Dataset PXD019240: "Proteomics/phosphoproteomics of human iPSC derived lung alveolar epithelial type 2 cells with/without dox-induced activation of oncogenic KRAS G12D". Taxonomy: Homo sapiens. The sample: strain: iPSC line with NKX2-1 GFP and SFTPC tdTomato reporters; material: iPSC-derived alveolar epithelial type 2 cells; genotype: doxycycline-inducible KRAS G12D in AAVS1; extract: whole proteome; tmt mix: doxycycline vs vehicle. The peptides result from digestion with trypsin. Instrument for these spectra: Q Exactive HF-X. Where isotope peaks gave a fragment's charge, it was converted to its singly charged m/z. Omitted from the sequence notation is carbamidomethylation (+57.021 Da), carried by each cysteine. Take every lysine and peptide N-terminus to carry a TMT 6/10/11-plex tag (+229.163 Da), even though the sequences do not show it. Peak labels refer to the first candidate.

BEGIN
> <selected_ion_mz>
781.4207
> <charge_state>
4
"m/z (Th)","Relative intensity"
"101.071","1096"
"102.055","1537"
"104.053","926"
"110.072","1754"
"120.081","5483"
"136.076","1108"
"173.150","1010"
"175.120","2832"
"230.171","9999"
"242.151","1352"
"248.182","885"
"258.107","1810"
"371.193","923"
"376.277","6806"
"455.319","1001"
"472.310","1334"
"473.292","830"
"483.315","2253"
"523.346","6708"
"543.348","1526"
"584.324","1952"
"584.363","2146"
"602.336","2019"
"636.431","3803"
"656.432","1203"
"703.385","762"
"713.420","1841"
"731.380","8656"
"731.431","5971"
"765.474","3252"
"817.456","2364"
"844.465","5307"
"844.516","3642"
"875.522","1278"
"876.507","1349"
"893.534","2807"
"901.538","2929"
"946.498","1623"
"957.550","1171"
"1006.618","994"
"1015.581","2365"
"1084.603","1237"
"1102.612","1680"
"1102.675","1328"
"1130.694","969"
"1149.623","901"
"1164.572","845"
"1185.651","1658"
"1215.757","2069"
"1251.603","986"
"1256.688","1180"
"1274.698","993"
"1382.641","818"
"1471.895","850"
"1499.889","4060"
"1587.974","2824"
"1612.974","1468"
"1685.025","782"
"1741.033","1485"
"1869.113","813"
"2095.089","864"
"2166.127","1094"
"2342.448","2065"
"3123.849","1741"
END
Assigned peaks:
immonium Q 101.071
immonium E 102.055
immonium M 104.053
y1 175.120
whole tag 230.171
b3 473.292
ANK internal 543.348
b4-H2O 584.324
b4 602.336
LANK internal 656.432
a5 703.385
b5 731.380
y7 817.456
b6 844.465
y8 946.498
b7 957.550
y10 1164.572
y11 1251.603
y12 1382.641
a10 1471.895
b10 1499.889
b11 1612.974
b12 1741.033
y16 2095.089
y17 2166.127
Proposed peptides:
  AATEELLANKIQMSSMESQNSLLR | 99%
PTMs: only the fixed ones; Calculated mass: 3121.6517 Da; Precursor mass error: +0.6 ppm; Bond coverage: 14 of 23; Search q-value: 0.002; Protein match: TATA element modulatory factor (TMF1, P82094); Location: 816-839; Protein's organism: Homo sapiens; Stretches of unproven order: A1-T3, N9-K10, S15-M16, S18-L23